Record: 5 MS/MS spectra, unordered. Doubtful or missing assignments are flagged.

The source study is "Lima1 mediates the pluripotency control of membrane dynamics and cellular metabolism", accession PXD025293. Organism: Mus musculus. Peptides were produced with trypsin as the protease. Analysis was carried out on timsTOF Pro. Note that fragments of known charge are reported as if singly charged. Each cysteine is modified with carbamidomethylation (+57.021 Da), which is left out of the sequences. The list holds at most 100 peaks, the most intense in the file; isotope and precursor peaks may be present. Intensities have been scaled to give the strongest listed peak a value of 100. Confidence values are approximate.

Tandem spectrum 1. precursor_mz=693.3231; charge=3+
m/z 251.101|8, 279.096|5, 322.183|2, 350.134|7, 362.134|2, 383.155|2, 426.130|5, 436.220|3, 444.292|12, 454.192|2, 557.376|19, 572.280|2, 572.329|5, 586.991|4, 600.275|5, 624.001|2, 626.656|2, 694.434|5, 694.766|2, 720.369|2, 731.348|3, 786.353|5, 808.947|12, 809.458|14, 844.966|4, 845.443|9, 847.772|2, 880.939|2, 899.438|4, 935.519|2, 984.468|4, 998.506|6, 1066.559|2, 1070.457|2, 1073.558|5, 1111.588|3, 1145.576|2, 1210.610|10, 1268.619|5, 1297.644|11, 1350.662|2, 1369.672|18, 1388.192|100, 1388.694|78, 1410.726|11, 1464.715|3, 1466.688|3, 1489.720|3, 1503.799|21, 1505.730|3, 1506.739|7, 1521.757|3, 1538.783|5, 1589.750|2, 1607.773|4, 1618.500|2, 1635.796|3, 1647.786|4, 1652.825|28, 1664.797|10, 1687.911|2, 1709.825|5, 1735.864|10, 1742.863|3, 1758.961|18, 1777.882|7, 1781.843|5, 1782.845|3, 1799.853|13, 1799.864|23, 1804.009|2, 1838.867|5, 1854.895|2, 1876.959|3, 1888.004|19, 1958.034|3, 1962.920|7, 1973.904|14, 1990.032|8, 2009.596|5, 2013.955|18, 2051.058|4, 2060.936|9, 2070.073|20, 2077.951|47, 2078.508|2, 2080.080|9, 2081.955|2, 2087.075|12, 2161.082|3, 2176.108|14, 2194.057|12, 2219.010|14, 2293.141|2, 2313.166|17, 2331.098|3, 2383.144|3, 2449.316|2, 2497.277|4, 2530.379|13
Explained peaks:
y2 322.183
y4 572.329
y6 845.443
y8 1073.558
y9 1210.610
y10 1297.644
y11 1410.726
y12 1538.783
y13 1652.825
y14 1799.864
y15 1962.920
b2 279.096
b3 426.130
y12-17 1521.757
y13-17 1635.796
y14-64 1735.864
y14-18 1781.843
b3-64 362.134
b9-64 1070.457
a2 251.101
precursor 2077.951
y14-18 13C 1782.845
Possible sequences:
* DYM(+15.99)NQLSHEVLCHIFR: near certain, 99%
Chemical formula: C90H136N26O27S2
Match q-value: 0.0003
From protein: F-box only protein 38 (Fbxo38, Q8BMI0)
Precursor neutral mass: 2076.947 Da

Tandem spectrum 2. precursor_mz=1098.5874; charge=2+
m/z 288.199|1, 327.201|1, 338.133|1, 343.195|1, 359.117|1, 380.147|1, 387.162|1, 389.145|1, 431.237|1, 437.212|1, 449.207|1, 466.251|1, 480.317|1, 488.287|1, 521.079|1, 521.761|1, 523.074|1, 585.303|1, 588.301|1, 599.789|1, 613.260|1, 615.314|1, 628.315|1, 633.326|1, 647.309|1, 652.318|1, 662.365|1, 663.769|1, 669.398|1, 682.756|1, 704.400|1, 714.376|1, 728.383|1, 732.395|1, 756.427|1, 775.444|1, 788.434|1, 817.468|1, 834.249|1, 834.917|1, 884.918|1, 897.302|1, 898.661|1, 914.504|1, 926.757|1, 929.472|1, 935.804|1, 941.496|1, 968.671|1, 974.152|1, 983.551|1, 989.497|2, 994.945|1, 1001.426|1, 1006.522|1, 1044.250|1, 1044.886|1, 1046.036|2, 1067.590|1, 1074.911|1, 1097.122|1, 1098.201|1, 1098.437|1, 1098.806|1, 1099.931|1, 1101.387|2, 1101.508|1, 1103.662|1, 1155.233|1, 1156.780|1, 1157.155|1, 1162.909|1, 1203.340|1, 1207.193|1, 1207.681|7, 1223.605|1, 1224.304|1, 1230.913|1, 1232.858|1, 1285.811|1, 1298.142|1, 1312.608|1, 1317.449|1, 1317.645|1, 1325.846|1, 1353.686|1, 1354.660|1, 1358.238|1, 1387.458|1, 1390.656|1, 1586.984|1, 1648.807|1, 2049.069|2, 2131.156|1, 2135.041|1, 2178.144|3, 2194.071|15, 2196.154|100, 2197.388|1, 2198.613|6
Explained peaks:
y3 431.237
y11 1207.681
y18^2 1006.522
b6 633.326
b7 732.395
b9 989.497
b6-18 615.314
a7 704.400
Possible sequences:
* ALSM(+15.99)TLVQEPPPVSTVVHFK: toss-up, 60%
Precursor neutral mass: 2195.160 Da

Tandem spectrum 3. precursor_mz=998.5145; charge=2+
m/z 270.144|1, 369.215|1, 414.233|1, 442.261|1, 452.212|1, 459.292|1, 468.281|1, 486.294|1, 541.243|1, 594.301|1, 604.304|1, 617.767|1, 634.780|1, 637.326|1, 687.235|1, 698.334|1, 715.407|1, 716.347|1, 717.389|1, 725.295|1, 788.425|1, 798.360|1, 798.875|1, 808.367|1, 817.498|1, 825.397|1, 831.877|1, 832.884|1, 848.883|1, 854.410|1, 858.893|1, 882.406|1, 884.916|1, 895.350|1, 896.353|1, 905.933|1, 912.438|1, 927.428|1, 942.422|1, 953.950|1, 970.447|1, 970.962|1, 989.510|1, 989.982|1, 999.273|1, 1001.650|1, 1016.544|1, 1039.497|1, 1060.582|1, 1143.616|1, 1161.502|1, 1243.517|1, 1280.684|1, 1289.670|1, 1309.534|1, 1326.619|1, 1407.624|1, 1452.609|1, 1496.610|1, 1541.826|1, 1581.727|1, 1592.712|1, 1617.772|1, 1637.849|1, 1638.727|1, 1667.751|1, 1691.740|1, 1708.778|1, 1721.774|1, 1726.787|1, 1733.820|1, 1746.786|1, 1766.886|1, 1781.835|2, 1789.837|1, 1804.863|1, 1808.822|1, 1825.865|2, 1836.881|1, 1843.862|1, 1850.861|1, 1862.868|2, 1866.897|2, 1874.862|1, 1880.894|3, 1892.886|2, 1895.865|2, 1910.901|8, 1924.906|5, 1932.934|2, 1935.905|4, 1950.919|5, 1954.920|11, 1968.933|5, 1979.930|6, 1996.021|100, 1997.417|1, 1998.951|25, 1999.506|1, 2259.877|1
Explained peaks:
y5 594.301
y10 1143.616
y11 1280.684
y14 1637.849
y15 1766.886
b6 716.347
b9 1039.497
b11 1289.670
b6-18 698.334
b16-17 1804.863
precursor-18^2 989.510
precursor 1996.021
Possible sequences:
* KTELEDHSVHLLFSANR: toss-up, 60%
Precursor neutral mass: 1995.014 Da

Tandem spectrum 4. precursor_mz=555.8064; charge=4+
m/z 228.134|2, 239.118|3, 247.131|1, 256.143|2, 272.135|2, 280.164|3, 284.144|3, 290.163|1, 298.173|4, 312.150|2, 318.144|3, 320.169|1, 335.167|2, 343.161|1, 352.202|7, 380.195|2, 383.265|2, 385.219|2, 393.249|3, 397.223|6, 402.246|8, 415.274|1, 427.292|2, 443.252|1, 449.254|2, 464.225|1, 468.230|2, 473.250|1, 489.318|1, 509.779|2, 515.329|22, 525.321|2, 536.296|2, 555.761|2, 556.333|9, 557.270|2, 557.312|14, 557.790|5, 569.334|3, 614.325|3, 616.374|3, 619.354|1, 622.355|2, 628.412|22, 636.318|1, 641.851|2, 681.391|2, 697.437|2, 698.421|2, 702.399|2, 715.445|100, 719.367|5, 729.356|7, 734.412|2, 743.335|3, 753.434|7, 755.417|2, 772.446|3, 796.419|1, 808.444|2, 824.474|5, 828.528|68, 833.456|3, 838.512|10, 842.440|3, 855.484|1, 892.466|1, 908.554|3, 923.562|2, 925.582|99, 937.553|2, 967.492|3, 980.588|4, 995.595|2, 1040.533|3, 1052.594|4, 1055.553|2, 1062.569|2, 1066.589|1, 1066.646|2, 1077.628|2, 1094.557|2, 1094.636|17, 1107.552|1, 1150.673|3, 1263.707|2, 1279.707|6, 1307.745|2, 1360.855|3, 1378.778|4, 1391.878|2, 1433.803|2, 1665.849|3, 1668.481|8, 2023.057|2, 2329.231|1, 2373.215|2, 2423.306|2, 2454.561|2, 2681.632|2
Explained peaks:
y5 616.374
y6 753.434
y7 824.474
y8 937.553
y10 1150.673
y11 1279.707
y12 1378.778
y14^3 536.296
b5 614.325
b6 729.356
b7 842.440
b3-18 320.169
Possible sequences:
* LSHYLDIVEVNIAHQISLR: very likely, 90%
Chemical formula: C100H162N28O29
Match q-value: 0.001
From protein: Vacuolar protein sorting-associated protein 54 (Vps54, Q5SPW0)
Precursor neutral mass: 2219.196 Da

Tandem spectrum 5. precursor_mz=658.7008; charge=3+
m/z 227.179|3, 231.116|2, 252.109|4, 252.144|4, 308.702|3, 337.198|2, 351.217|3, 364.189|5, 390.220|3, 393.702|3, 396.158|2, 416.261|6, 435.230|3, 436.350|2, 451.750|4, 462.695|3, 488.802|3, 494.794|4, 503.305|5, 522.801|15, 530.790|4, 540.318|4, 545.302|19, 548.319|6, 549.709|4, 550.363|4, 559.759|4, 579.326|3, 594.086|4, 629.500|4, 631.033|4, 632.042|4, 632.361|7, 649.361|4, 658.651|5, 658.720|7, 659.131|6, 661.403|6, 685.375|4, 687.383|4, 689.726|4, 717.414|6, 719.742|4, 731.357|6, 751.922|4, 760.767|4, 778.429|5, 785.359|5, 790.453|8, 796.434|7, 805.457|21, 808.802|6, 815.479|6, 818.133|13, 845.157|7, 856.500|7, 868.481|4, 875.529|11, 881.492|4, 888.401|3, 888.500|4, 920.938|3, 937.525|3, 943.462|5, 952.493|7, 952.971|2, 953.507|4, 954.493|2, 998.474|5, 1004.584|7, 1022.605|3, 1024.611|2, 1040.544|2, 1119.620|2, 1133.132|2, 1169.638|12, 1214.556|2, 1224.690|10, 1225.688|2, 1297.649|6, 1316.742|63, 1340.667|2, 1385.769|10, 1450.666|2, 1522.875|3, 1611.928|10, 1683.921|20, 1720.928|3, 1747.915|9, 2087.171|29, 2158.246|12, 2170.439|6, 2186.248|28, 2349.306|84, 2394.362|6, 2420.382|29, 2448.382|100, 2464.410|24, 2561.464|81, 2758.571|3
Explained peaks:
y3 416.261
y4 545.302
y6 805.457
y7 952.493
y14 1747.915
b2 227.179
b6 661.403
b8 875.529
b9 1022.605
b10 1169.638
y14-64 1683.921
b9-18 1004.584
Possible sequences:
* LIPHTVLTFM(+15.99)FLEQLR: very likely, 90%
Chemical formula: C93H148N22O23S
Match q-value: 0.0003
From protein: Mitochondrial dicarboxylate carrier (Slc25a10, Q9QZD8)
Precursor neutral mass: 1973.081 Da